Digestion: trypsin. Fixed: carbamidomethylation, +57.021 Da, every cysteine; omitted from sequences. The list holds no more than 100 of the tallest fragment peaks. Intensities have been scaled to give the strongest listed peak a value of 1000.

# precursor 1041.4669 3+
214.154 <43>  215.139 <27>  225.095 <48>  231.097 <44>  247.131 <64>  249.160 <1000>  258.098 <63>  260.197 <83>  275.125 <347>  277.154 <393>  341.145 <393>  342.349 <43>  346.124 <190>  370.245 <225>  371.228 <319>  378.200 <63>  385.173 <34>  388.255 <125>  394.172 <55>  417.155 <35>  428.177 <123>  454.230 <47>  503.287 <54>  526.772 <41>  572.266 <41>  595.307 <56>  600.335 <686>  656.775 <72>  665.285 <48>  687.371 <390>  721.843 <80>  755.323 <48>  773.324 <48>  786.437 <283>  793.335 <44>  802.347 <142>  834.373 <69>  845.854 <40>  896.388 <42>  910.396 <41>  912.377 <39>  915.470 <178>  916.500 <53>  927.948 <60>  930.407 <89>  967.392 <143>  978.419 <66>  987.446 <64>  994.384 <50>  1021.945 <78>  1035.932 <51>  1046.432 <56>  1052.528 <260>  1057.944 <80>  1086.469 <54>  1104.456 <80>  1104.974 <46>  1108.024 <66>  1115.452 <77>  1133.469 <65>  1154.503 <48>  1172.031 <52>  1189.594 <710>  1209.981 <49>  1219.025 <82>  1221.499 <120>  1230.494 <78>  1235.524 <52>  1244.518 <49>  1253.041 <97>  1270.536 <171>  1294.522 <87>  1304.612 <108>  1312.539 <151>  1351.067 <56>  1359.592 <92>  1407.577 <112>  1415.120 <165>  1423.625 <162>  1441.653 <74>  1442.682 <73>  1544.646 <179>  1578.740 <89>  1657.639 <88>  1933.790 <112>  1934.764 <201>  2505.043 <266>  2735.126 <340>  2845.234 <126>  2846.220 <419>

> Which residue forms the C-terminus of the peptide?
Residue: lysine (K).

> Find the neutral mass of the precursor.
Subtract 1.00728 from the m/z and multiply the result by 3: 3121.379 Da.

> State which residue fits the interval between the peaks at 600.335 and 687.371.
The step is 87.036; serine (S) has residue mass 87.032 and matches it.

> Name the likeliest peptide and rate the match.
YLTEDASEHSHHHHHDHHEVSPDQIK
Chance of being right: 0.99

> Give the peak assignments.
215.139 -> int(LT) | 231.097 -> int(TE) | 247.131 -> int(HH-CO) | 249.160 -> a2 | 260.197 -> y2 | 275.125 -> int(HH) | 277.154 -> b2 | 341.145 -> int(PDQ) | 346.124 -> int(TED) | 370.245 -> y3-H2O | 371.228 -> y3-NH3 | 378.200 -> b3 | 388.255 -> y3 | 428.177 -> int(SPDQ) | 454.230 -> int(PDQI) | 503.287 -> y4 | 526.772 -> y9^2 | 595.307 -> y10^2 | 600.335 -> y5 | 687.371 -> y6 | 786.437 -> y7 | 915.470 -> y8 | 967.392 -> b16^2 | 1035.932 -> b17^2 | 1046.432 -> b9 | 1052.528 -> y9 | 1104.456 -> b18^2 | 1115.452 -> b10-H2O | 1133.469 -> b10 | 1172.031 -> y19^2 | 1189.594 -> y10 | 1253.041 -> b21-H2O^2 | 1270.536 -> b11 | 1304.612 -> y11 | 1407.577 -> b12 | 1415.120 -> y24-NH3^2 | 1423.625 -> y24^2 | 1441.653 -> y12 | 1544.646 -> b13 | 1578.740 -> y13 | 1933.790 -> b16 | 2505.043 -> b21-H2O | 2735.126 -> b23 | 2845.234 -> b24-H2O | 2846.220 -> y24